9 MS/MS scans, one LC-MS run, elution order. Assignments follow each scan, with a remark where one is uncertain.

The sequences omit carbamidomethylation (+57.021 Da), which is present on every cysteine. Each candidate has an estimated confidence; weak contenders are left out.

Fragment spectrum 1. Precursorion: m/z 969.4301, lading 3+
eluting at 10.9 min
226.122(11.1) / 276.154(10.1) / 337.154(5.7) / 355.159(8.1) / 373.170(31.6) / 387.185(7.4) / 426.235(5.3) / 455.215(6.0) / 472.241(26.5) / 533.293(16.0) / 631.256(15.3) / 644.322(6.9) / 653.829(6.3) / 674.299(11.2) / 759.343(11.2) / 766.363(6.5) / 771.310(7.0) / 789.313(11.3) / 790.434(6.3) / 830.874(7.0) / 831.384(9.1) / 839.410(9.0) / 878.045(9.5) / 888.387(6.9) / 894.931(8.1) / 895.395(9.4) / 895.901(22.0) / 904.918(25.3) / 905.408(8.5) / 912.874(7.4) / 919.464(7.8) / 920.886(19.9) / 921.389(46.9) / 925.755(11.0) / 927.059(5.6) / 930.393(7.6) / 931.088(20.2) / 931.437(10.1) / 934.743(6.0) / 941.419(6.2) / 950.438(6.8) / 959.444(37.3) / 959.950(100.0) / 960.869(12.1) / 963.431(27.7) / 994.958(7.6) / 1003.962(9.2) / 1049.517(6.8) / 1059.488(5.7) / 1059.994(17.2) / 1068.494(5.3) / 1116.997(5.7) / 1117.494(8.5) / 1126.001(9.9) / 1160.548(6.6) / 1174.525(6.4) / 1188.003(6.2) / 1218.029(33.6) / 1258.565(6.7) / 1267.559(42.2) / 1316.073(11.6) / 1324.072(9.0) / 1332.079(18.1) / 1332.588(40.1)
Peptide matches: {"GVSEDGELSIENPFGETFGKIQES(+79.97)EK": 0.35, "another sequence or form": 0.65}
Peaks accounted for: y2 = 276.154 | b4-18 = 355.159 | b4 = 373.170 | int. GELS = 387.185 | y23^3 = 888.387 | y15^2 = 895.901 | y7 = 941.419 | prec-18^3 = 963.431 | y22-18^2 = 1258.565 | y22^2 = 1267.559 | b24^2 = 1316.073 | y23^2 = 1332.079 | y23^2 iso1 = 1332.588

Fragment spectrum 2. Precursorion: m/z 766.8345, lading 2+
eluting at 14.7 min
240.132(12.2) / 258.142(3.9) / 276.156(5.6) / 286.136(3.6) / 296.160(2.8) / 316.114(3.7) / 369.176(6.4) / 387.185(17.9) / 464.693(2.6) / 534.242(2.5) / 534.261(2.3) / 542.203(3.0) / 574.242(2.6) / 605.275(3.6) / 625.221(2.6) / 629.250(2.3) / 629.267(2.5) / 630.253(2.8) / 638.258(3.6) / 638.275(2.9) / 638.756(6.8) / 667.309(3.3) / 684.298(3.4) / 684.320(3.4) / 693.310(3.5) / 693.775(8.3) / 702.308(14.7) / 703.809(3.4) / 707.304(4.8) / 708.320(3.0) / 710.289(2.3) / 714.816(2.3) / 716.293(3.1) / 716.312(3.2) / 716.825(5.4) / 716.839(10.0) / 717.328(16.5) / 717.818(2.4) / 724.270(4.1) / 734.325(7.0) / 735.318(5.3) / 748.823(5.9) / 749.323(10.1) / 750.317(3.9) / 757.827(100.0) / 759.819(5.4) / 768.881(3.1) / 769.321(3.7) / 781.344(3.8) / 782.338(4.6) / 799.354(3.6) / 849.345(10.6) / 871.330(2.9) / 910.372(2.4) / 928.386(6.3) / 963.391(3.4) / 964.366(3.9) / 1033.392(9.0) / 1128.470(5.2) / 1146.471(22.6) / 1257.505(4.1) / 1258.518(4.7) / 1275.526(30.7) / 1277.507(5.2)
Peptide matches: {"EKEIS(-18.01)DDEAEEEK": 0.85, "another sequence or form": 0.15}
Peaks accounted for: b2-18 = 240.132 | b2 = 258.142 | y2 = 276.156 | int. DEA = 316.114 | b3-18 = 369.176 | b3 = 387.185 | b8^2 = 464.693 | y4 = 534.242 | y5 = 605.275 | b11^2 = 629.267 | y11^2 = 638.258 | b6 = 684.320 | y12-18^2 = 693.310 | b12^2 = 693.775 | y12^2 = 702.308 | y6-18 = 716.312 | y6 = 734.325 | prec-18^2 = 757.827 | b7-18 = 781.344 | b7 = 799.354 | y7 = 849.345 | b8-18 = 910.372 | b8 = 928.386 | y8 = 964.366 | y9 = 1033.392 | b10 = 1128.470 | y10 = 1146.471 | b11 = 1257.505 | y11-17 = 1258.518 | y11 = 1275.526

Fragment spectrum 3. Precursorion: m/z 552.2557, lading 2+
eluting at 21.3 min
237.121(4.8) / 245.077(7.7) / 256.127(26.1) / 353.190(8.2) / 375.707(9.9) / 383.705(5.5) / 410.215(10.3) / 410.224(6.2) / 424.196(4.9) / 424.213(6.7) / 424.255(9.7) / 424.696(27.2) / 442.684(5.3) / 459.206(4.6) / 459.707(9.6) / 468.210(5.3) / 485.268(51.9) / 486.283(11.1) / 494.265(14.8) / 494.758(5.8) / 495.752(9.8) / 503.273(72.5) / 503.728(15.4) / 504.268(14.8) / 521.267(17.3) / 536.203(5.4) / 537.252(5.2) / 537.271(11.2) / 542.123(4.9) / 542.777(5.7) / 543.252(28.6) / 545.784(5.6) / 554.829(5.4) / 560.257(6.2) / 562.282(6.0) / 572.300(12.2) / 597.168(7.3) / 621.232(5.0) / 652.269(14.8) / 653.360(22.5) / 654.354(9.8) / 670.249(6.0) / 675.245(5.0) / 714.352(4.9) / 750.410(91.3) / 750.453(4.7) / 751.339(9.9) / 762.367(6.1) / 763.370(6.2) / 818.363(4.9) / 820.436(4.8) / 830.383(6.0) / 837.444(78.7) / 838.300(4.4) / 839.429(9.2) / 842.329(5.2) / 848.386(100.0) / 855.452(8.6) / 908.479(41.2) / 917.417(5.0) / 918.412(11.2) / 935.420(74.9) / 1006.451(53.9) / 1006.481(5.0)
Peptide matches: {"PASPVS(+79.97)PSGPK": 0.99}
Peaks accounted for: b3 = 256.127 | y8-98^2 = 375.707 | y8^2 = 424.696 | y9-18^2 = 459.206 | y9-17^2 = 459.707 | y9^2 = 468.210 | y5 = 485.268 | prec-98^2 = 503.273 | y10^2 = 503.728 | b6-98 = 521.267 | prec-18^2 = 543.252 | y6 = 652.269 | y7-98 = 653.360 | y8-98 = 750.410 | y7 = 751.339 | b9-98 = 762.367 | y8-18 = 830.383 | y9-98 = 837.444 | b9-18 = 842.329 | y8 = 848.386 | y10-98 = 908.479 | y9-18 = 917.417 | y9 = 935.420 | y10 = 1006.451

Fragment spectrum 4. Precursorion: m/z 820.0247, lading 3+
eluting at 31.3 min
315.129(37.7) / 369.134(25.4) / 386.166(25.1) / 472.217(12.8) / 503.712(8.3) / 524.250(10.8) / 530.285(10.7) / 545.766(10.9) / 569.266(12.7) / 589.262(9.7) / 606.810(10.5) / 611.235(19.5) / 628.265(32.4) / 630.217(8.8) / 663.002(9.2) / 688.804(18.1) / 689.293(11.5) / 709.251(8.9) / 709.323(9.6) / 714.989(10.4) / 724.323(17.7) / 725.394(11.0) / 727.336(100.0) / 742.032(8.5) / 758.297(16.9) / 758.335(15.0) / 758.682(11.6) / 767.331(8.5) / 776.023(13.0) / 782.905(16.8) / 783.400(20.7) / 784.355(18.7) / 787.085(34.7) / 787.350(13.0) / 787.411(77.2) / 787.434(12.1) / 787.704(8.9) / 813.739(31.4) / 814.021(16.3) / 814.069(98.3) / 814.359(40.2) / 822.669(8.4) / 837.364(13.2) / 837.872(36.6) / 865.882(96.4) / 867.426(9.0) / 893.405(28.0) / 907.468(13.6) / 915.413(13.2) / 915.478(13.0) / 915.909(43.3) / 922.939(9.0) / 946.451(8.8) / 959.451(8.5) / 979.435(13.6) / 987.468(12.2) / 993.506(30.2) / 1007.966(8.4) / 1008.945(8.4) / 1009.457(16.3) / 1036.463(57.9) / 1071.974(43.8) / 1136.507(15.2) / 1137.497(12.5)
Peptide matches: {"ANEAGGQVGPEAPRPPETS(+79.97)PEMR picked at isotope +1": 0.80, "ANEAGGQVGPEAPRPPET(+79.97)SPEMR picked at isotope +1": 0.10}
The peaks do not settle the modification site.
Peaks accounted for for the leading candidate: b3 = 315.129 | b4-17 = 369.134 | b4 = 386.166 | b7-17 = 611.235 | b7 = 628.265 | y11^2 = 688.804 | b8-18 = 709.323 | y20^3 = 714.989 | y12^2 = 724.323 | b8 = 727.336 | b9-17 = 767.331 | b9 = 784.355 | prec-17^3 = 814.021 | prec-17^3 iso1 = 814.359 | y14^2 = 837.364 | y14^2 iso1 = 837.872 | y15^2 = 865.882 | y16^2 = 915.413 | y16^2 iso1 = 915.909 | y17^2 = 979.435 | y19-98^2 = 987.468 | y18^2 = 1007.966 | y19^2 = 1036.463 | y20^2 = 1071.974 | y21^2 = 1136.507

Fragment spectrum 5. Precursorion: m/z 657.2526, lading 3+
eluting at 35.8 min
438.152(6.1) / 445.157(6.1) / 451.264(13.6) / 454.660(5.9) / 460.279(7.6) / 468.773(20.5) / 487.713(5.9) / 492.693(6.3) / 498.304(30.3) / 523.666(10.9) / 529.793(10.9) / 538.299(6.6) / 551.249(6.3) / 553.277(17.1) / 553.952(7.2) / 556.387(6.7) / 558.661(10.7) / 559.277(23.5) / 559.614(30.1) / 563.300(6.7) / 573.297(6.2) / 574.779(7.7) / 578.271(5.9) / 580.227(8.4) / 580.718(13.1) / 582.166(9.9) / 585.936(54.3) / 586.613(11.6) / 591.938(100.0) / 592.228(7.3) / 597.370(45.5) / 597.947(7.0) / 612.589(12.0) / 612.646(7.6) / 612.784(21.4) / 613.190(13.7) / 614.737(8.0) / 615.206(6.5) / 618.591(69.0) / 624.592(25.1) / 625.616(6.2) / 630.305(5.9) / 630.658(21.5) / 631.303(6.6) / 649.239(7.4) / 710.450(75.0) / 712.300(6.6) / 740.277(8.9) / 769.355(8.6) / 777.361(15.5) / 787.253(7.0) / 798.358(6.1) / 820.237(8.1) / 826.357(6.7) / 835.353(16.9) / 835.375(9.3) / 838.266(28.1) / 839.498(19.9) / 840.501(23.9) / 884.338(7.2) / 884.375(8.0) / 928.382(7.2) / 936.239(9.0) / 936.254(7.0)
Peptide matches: {"SDDS(+79.97)KS(+79.97)SS(+79.97)PELVTHLK": 0.30, "SDDS(+79.97)KSS(+79.97)S(+79.97)PELVTHLK": 0.25, "SDDS(+79.97)KS(+79.97)S(+79.97)SPELVTHLK": 0.15, "S(+79.97)DDSKS(+79.97)SS(+79.97)PELVTHLK": 0.10, "another sequence or form": 0.20}
The peaks do not settle the modification site.
Peaks accounted for for the leading candidate: int. LVTH = 451.264 | y8^2 = 468.773 | y4 = 498.304 | y5 = 597.370 | b5 = 613.190 | prec-98^3 = 624.592 | y11-98^2 = 630.305 | b10^2 = 630.658 | y6 = 710.450 | b13^2 = 787.253 | y14-98^2 = 835.375 | y7 = 839.498 | y14^2 = 884.338 | b8-98 = 936.239

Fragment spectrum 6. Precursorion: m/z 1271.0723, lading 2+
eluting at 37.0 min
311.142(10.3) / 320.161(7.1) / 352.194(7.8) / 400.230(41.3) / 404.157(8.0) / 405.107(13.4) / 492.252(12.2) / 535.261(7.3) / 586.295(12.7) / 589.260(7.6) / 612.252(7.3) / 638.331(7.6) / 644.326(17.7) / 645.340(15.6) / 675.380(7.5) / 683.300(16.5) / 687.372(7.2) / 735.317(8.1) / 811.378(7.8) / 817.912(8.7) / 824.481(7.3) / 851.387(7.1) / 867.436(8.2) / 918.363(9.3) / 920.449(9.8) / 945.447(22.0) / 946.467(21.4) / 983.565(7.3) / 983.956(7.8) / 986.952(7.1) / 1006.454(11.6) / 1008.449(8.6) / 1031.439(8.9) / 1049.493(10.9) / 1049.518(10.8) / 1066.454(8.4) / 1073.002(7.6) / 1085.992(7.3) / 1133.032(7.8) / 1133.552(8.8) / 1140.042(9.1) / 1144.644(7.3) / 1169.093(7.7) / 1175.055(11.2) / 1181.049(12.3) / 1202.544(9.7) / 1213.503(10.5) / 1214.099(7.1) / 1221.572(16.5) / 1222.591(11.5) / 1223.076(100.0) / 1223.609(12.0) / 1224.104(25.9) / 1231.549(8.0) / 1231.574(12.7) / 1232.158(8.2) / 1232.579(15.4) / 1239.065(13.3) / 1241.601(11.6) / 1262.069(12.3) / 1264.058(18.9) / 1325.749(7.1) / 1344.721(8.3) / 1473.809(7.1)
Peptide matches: {"M(+15.99)KDCEYQQISPGAAPLPAS(+79.97)PGAR picked at isotope +1": 0.50, "another sequence or form": 0.50}
Peaks accounted for: y4 = 400.230 | y11-18^2 = 535.261 | y7 = 735.317 | y9 = 945.447 | y19-17^2 = 986.952 | prec-98^2 = 1221.572 | y13-18 = 1223.609 | y13 = 1241.601 | prec-17^2 = 1262.069

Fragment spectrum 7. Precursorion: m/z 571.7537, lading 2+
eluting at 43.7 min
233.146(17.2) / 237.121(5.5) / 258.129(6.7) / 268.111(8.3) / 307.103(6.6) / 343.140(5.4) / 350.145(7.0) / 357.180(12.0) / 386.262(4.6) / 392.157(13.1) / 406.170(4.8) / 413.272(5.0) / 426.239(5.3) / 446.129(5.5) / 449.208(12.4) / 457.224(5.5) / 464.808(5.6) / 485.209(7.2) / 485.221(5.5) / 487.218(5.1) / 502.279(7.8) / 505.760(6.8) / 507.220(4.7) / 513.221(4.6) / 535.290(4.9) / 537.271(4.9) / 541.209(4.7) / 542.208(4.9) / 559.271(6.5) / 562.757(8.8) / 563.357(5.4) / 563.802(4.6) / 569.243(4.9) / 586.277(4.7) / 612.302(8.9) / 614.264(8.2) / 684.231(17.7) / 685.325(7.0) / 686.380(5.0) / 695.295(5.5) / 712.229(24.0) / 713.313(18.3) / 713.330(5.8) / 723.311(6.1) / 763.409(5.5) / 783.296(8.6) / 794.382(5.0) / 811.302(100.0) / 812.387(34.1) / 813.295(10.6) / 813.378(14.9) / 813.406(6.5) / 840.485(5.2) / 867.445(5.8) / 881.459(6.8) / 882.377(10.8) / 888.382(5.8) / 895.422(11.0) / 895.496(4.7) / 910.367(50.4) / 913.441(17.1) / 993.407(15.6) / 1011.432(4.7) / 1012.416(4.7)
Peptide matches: {"T(+79.97)YTHEVVTL": 0.55, "TYT(+79.97)HEVVTL": 0.40}
The peaks do not settle the modification site.
Peaks accounted for for the leading candidate: y2 = 233.146 | y4-18 = 413.272 | b3 = 446.129 | b8-98^2 = 457.224 | b4-98 = 485.209 | prec-18^2 = 562.757 | b5-98 = 614.264 | a5 = 684.231 | b5 = 712.229 | b6-98 = 713.330 | b6 = 811.302 | b7-98 = 812.387 | a7 = 882.377 | b7 = 910.367 | b8-98 = 913.441 | b8-18 = 993.407

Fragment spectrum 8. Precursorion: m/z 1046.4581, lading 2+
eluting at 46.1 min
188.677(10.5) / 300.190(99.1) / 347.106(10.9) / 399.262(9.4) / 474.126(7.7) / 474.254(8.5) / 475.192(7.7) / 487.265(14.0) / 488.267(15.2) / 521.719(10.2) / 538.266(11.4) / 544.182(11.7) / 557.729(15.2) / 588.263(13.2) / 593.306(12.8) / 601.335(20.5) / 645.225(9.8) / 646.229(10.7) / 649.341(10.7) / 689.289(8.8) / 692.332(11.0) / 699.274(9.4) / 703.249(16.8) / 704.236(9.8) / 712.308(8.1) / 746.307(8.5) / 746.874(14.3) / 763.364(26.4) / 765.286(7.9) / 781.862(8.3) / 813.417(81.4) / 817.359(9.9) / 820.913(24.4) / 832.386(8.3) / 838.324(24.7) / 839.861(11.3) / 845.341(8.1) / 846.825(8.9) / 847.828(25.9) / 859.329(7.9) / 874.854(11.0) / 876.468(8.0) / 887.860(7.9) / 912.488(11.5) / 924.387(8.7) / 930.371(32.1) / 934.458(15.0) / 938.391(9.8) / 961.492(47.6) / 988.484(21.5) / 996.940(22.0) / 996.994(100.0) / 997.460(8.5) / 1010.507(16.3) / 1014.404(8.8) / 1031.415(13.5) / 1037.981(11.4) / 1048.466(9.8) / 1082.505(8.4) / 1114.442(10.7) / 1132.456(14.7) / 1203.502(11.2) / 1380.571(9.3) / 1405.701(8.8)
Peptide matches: {"TRS(+79.97)YDNLTTACDNTVPLA": 0.65, "TRSY(+79.97)DNLTTACDNTVPLA": 0.20, "T(+79.97)RSYDNLTTACDNTVPLA": 0.10}
The peaks do not settle the modification site.
Peaks accounted for for the leading candidate: y3 = 300.190 | y4 = 399.262 | b9-18^2 = 557.729 | b5 = 703.249 | b7-98 = 832.386 | b14-18^2 = 838.324 | b15-18^2 = 887.860 | b7 = 930.371 | prec-98^2 = 997.460 | b8-17 = 1014.404 | b8 = 1031.415 | b9-18 = 1114.442 | b9 = 1132.456 | b10 = 1203.502 | b12-98 = 1380.571

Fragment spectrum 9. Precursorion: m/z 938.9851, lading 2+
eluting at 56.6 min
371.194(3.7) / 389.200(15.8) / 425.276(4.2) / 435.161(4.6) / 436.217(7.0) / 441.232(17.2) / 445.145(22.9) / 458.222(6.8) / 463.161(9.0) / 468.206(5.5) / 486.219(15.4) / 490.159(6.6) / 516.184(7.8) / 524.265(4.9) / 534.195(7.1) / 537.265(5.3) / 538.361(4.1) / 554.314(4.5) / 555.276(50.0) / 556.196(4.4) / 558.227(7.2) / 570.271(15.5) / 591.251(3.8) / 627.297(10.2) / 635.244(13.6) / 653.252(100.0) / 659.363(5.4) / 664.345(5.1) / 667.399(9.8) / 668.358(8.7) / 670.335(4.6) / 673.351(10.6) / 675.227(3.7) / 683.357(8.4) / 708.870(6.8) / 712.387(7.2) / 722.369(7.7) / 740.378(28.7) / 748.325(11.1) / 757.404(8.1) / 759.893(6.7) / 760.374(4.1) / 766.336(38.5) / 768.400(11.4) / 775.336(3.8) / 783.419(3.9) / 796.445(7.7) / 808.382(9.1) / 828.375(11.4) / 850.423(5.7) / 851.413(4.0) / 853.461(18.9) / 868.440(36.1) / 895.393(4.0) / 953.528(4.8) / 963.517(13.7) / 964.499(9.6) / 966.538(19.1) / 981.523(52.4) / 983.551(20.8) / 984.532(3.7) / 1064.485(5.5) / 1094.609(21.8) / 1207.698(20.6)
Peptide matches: {"DISS(+79.97)IGLKTVIGELPPAS": 0.25, "DIS(+79.97)SIGLKTVIGELPPAS": 0.05, "another sequence or form": 0.70}
The peaks do not settle the modification site.
Peaks accounted for for the leading candidate: y4 = 371.194 | b6-98 = 555.276 | b6-18 = 635.244 | b6 = 653.252 | b7-98 = 668.358 | y7 = 670.335 | b7-18 = 748.325 | b7 = 766.336 | y8 = 783.419 | b8-98 = 796.445 | y10 = 983.551 | y11-17 = 1094.609 | y12-17 = 1207.698

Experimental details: The sample was sourced from Homo sapiens. The digesting enzyme was trypsin. Analysis was carried out on autoflex.